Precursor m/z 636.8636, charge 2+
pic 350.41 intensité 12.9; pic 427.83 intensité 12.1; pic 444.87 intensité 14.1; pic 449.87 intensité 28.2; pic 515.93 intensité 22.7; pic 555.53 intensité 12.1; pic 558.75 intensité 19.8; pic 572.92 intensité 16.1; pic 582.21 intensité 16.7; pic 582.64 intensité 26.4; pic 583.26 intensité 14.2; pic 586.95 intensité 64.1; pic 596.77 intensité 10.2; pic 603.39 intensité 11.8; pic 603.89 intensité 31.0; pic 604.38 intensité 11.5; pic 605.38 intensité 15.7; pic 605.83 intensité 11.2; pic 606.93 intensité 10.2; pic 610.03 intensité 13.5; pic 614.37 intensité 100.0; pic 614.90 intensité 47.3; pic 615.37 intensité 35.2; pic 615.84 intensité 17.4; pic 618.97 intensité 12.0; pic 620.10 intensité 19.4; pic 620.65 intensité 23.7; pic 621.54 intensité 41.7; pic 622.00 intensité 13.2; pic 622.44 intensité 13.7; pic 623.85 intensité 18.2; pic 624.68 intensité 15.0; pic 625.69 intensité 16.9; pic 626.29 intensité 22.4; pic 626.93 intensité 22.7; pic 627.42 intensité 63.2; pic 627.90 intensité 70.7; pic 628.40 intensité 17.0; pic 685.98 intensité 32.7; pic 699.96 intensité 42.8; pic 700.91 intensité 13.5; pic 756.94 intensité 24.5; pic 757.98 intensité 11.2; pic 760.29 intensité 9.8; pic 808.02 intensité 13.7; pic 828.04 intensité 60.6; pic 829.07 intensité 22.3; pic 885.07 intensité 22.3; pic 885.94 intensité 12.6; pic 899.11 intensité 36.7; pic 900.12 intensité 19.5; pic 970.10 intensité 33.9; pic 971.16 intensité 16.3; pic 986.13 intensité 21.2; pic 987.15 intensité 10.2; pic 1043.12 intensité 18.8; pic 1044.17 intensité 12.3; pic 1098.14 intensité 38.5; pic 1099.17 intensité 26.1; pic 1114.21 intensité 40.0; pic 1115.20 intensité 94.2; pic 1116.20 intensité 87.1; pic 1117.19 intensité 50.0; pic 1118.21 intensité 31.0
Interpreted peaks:
| m/z | ion |
|---|---|
| 586.95 | b4 |
| 627.42 | precursor-H2O^2 |
| 828.04 | b6 |
| 699.96 | b5 |
| 1098.14 | b9 |
| 899.11 | b7 |
| 970.10 | b8 |
| 685.98 | y6 |
| 1099.17 | b9+i |
| 756.94 | y7 |
| 515.93 | b3 |
| 829.07 | b6+i |
| 885.07 | y8 |
| 986.13 | y9 |
| 900.12 | b7+i |
| 971.16 | b8+i |
| 572.92 | y5 |
| 444.87 | y4 |
| 700.91 | b5+i |
| 885.94 | y8+i |
| 427.83 | y4-NH3 |
| 757.98 | y7+i |
| 987.15 | y9+i |
Interpretation: [TMT6plex]-GTQALQAAQR
Probability correct: 99%
Molecular formula: C50[13C]4H94N17[15N]O17 | Theoretical neutral mass: 1271.7149 Da | Share of listed intensity explained: 36% | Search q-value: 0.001 | Species: Homo sapiens | Order taken from the database: none

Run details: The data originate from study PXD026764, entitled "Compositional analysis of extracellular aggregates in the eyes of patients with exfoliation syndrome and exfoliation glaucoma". Species: Homo sapiens. The sample was digested using trypsin. Fragmentation was carried out by CID, with Orbitrap Fusion as the instrument. The fragment scans are low resolution (about ±0.5 m/z).